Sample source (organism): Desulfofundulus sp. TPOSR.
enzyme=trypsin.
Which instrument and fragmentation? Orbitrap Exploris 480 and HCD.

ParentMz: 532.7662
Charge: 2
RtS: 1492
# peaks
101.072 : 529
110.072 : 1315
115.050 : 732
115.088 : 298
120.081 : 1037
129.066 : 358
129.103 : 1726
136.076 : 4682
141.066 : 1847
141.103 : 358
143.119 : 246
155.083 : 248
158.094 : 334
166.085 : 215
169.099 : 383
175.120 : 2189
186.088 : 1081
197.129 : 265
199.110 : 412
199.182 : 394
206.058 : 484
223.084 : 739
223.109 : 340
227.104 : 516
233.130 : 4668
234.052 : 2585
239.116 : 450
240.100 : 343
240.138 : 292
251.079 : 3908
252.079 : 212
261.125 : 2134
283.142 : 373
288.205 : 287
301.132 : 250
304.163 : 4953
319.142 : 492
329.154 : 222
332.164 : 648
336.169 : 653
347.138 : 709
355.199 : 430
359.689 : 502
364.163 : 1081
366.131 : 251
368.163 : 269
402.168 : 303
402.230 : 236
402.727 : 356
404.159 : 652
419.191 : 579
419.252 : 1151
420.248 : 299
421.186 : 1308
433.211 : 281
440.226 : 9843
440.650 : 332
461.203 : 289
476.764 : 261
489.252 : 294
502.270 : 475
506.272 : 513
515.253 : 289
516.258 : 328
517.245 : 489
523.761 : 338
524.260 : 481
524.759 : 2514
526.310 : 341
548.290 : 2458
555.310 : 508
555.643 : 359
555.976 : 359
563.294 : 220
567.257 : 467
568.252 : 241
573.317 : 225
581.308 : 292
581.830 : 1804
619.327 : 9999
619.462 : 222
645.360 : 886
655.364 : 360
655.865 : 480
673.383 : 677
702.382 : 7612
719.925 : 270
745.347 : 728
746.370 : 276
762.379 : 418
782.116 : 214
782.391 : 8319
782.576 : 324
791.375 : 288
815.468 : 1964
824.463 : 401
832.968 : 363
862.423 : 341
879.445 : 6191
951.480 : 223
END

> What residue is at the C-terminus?
Arginine, symbol R.

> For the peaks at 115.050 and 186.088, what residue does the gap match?
A residue mass of 71.037, that of alanine (A), matches the observed gap of 71.038.

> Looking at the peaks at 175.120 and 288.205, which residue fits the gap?
A difference of 113.085 is observed; it matches leucine or isoleucine (L/I), residue mass 113.084.

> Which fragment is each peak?
y1 +R at 175.12; y2 +L at 288.21; y4 +EM at 548.29; y5 +A at 619.33; y6 +Y at 782.39; y7 +P at 879.45; y7++ at 440.23; b2 +GG at 115.05; b3 +A at 186.09; b4 +P at 283.14; b6 +YA at 517.25; y7-NH3 at 862.42; a3 at 158.09; a6 at 489.25; precursor-H2O++ at 523.76; internal GA-CO at 101.07; internal GA at 129.07; internal AP-CO at 141.10; internal AP at 169.10; internal PY-CO at 233.13; internal PY at 261.13; internal APY at 332.16; internal PYAE at 461.20; imm. Y at 136.08

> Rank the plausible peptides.
GGAPYAEMLR [confident]

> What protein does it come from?
DUF2088 domain-containing protein (GFC01_10165, A0A6N7IRF1, Desulfofundulus thermobenzoicus), residues 94 to 103; the same sequence is also encoded elsewhere (other genes: 1).

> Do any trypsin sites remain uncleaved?
It has none.

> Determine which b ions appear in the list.
b2, b3, b4 and b6.

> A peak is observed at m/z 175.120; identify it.
Identity of m/z 175.120: y1 - the last residue (R), charge 1+.